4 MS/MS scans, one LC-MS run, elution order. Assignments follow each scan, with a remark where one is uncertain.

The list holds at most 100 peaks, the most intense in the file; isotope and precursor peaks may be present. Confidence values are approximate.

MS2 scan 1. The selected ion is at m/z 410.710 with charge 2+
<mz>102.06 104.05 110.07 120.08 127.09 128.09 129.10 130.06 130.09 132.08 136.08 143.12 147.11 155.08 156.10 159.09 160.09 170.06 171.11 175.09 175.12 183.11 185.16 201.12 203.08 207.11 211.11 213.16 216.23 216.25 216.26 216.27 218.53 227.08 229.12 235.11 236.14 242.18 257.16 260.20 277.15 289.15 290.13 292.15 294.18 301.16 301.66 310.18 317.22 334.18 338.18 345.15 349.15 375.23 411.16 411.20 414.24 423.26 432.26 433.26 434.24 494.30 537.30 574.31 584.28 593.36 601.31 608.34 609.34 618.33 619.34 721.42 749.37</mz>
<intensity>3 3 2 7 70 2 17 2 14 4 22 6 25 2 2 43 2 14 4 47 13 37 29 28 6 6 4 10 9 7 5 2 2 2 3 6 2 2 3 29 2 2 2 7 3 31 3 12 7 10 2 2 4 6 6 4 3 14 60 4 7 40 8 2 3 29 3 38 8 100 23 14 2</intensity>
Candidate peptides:
#1 AMWGTVR [fairly confident]
Bonds covered: 5 of 6 | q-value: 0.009 | Observed mass: 819.405 Da | Stretches of unproven order: T5-V6
Assigned peaks: 175.12 [y_1], 375.23 [y_3], 432.26 [y_4], 618.33 [y_5], 749.37 [y_6], 203.08 [b_2], 257.16 [y_2-NH3], 414.24 [y_4-H2O], 601.31 [y_5-NH3], 301.16 [y_5-NH3(2+)], 175.09 [a_2], 345.15 [internal WGT], 104.05 [imm(M)], 159.09 [imm(W)], 160.09 [imm(W)+i], 301.66 [y_5-NH3(2+)+i], 433.26 [y_4+i], 619.34 [y_5+i]
Apparently also in the isolation window: VLAGYGLK (2+, m/z 410.75): 147.11 [y_1], 213.16 [b_2], 260.20 [y_2], 317.22 [y_3], 537.30 [y_5], 608.34 [y_6], 721.42 [y_7]

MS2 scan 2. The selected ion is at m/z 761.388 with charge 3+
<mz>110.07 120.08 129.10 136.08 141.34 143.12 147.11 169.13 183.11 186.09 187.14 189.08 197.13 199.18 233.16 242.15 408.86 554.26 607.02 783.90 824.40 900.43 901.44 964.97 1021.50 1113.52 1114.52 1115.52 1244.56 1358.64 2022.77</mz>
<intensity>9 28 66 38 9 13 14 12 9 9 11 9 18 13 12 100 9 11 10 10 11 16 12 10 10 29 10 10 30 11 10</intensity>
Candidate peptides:
#1 GALLQAQSGVLMAEM[Oxidation]AYADAKK [tentative]
Observed mass: 2281.142 Da
Assigned peaks: 147.11 [y_1], 1113.52 [y_10], 1244.56 [y_11], 900.43 [y_17(2+)], 242.15 [b_3], 129.10 [y_1-H2O], 136.08 [imm(Y)], 1114.52 [y_10+i], 1115.52 [y_10+2i]

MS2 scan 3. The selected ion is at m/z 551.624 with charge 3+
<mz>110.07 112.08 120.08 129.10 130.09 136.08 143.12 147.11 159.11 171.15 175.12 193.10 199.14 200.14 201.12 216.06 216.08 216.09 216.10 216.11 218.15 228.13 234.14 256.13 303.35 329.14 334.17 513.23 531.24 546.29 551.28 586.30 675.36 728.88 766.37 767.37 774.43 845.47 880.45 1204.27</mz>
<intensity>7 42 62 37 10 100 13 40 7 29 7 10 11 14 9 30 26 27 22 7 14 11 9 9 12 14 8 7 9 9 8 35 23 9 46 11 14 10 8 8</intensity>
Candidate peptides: not identified
Observed mass: 1651.850 Da

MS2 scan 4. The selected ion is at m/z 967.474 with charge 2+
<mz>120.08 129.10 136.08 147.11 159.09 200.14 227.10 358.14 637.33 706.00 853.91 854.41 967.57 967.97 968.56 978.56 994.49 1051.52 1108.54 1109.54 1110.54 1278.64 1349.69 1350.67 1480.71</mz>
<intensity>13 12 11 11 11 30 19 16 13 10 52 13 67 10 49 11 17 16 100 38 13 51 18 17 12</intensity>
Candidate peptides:
#1 NIPEMAGLGGGSSDAAAFLR [fairly confident]
Bonds covered: 7 of 19 | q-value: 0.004 | Observed mass: 1932.933 Da | Stretches of unproven order: N1-I2, P3-E4, G7-L8, G11-R20
Assigned peaks: 994.49 [y_10], 1051.52 [y_11], 1108.54 [y_12], 1278.64 [y_14], 1349.69 [y_15], 1480.71 [y_16], 853.91 [y_18(2+)], 200.14 [a_2], 227.10 [internal PE], 358.14 [internal PEM], 120.08 [imm(F)], 854.41 [y_18(2+)+i], 1109.54 [y_12+i], 1110.54 [y_12+2i]

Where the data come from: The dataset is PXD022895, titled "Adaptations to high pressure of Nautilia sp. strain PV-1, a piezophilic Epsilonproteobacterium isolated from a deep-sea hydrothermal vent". Taxon: Nautilia sp. PV-1. Conditions of this sample: strain: PV-1; material: cells; genome: NZ_CP026530. Enzyme used for proteolysis: trypsin. Tandem mass spectra were obtained on Q Exactive HF.